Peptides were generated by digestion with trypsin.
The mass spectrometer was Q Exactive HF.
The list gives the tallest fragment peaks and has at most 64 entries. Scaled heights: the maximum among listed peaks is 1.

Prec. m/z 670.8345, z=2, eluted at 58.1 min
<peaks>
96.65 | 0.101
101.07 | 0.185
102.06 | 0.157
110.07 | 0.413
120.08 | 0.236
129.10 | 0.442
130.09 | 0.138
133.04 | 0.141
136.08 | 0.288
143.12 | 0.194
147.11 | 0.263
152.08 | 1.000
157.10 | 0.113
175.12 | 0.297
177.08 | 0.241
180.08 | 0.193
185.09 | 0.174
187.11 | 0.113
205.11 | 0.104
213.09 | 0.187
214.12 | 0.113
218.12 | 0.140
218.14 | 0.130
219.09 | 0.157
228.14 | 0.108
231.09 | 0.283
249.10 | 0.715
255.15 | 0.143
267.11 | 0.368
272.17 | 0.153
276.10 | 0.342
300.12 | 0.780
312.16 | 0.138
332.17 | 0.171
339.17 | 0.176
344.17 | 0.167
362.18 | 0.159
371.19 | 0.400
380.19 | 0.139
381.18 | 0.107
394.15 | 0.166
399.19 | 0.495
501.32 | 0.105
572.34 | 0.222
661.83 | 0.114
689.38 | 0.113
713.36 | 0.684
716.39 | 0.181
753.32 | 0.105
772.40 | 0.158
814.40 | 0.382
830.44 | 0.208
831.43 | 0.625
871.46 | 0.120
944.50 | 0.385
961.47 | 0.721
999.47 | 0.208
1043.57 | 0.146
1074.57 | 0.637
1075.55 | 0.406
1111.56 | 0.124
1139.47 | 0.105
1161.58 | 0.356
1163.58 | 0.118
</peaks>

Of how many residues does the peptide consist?
11 amino acid residues.

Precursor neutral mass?
A neutral mass of 1339.654 Da follows from (m/z − 1.00728) × 2.

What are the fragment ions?
175.12,y(1) +R
272.17,y(2) +P
713.36,y(6)
814.40,y(7) +T
961.47,y(8) +F
1074.57,y(9) +I
1161.58,y(10) +S
180.08,b(1) +[Acetyl]-H
267.11,b(2) +S
380.19,b(3) +I
255.15,y(2)-NH3
399.19,y(7)-NH3^2+
249.10,b(2)-H2O
362.18,b(3)-H2O
152.08,a(1)
661.83,precursor-H2O^2+
102.06,imm E
110.07,imm H
120.08,imm F

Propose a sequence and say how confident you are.
[Acetyl]-HSIFTPETNPR
Conf.: 0.85

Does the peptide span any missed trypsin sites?
Missed sites: 0.

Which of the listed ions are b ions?
b1, b2 and b3.